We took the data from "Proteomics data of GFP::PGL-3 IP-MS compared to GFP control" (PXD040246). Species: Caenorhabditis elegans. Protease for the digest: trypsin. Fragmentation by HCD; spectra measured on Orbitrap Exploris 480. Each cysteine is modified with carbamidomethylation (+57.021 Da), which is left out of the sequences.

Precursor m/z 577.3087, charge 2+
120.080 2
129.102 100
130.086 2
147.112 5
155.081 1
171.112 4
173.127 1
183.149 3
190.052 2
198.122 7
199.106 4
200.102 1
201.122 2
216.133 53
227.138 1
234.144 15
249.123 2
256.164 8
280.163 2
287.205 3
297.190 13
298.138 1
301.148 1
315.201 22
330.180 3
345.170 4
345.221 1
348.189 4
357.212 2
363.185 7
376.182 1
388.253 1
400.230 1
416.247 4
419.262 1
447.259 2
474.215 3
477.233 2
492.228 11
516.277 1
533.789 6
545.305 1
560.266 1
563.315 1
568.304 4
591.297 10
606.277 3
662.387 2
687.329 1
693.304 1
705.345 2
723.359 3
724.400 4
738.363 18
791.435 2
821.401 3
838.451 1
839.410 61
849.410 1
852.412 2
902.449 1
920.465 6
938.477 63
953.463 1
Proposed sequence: SKVTFVEESK [99%]
Modified residues: none
Elemental formula: C51H84N12O18
Protein match: Vitellogenin-3 (vit-3, Q9N4J2)
Organism: Caenorhabditis elegans
Precursor neutral mass: 1152.603 Da
Explained peaks:
m/z 120.080: F immonium
m/z 129.102: y1-H2O+
m/z 130.086: y1-NH3+
m/z 147.112: y1+
m/z 173.127: internal-VT-CO
m/z 198.122: b2-H2O+
m/z 199.106: b2-NH3+
m/z 201.122: internal-VT
m/z 216.133: b2+
m/z 234.144: y2+
m/z 249.123: internal-TF
m/z 287.205: a3+
m/z 297.190: b3-H2O+
m/z 315.201: b3+
m/z 330.180: internal-VTF-H2O
m/z 348.189: internal-VTF
m/z 363.185: y3+
m/z 376.182: internal-FVE
m/z 388.253: a4+
m/z 416.247: b4+
m/z 447.259: internal-VTFV
m/z 474.215: y4-H2O+
m/z 477.233: internal-TFVE
m/z 492.228: y4+
m/z 533.789: y9++
m/z 545.305: b5-H2O+
m/z 563.315: b5+
m/z 568.304: precursor-H2O++
m/z 591.297: y5+
m/z 662.387: b6+
m/z 738.363: y6+
m/z 821.401: y7-H2O+
m/z 839.410: y7+
m/z 902.449: b8-H2O+
m/z 920.465: b8+
m/z 938.477: y8+